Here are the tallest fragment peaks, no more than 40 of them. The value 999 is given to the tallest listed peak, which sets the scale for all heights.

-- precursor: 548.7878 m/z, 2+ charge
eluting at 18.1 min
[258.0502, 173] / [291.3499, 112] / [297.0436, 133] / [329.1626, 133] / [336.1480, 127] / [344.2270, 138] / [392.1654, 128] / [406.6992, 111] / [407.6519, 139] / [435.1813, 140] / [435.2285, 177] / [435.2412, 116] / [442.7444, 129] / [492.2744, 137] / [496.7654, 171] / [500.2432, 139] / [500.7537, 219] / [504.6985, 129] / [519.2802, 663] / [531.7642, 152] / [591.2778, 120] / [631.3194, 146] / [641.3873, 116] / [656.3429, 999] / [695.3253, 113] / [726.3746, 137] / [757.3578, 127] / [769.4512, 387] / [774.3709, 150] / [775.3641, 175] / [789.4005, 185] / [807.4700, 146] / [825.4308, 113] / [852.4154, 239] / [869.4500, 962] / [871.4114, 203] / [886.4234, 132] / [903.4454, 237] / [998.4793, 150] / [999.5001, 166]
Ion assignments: y5 (519.2802), y6 (656.3429), y9 (869.4500), y9++ (435.2285), y9-NH3 (852.4154)
Best candidate: NLGGVHTTAAR (confidence 35%); or none of these (confidence 65%)

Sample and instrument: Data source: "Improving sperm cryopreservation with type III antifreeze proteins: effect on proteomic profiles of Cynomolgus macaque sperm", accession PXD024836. Sample conditions: organism: Macaca fascicularis; material: sperm. The protease used was trypsin. The spectra were recorded on timsTOF Pro.